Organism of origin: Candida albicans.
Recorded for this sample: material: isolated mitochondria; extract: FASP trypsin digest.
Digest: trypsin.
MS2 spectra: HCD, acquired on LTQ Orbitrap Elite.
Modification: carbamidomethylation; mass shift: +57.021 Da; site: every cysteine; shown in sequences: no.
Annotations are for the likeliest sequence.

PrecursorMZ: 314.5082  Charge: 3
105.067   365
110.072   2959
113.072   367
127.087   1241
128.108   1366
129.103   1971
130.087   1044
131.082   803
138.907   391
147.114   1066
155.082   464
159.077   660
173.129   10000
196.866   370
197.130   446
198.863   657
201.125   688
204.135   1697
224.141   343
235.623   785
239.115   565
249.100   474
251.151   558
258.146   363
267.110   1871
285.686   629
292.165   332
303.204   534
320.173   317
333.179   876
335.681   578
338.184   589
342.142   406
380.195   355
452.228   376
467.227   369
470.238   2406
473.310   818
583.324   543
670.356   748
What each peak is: 147.114 [y1], 204.135 [y2], 333.179 [y3], 470.238 [y4], 235.623 [y4++], 583.324 [y5], 292.165 [y5++], 670.356 [y6], 335.681 [y6++], 201.125 [b2], 129.103 [y1-H2O], 130.087 [y1-NH3], 452.228 [y4-H2O], 173.129 [a2], 131.082 [internal AS-CO], 159.077 [internal AS], 239.115 [internal HE-CO], 249.100 [internal HE-H2O], 251.151 [internal IH], 267.110 [internal HE], 320.173 [internal SIH-H2O], 338.184 [internal SIH], 380.195 [internal IHE], 467.227 [internal SIHE], 110.072 [immonium H]
Best hit: SIASIHEGK
Conf.: 99%
Mods: none
Precursor error: +5.3 ppm
Matched intensity: 79%
Bonds covered: 7 of 8
Organism: Candida albicans
Precursor neutral mass: 940.503 Da
Order taken from the database: S1-I2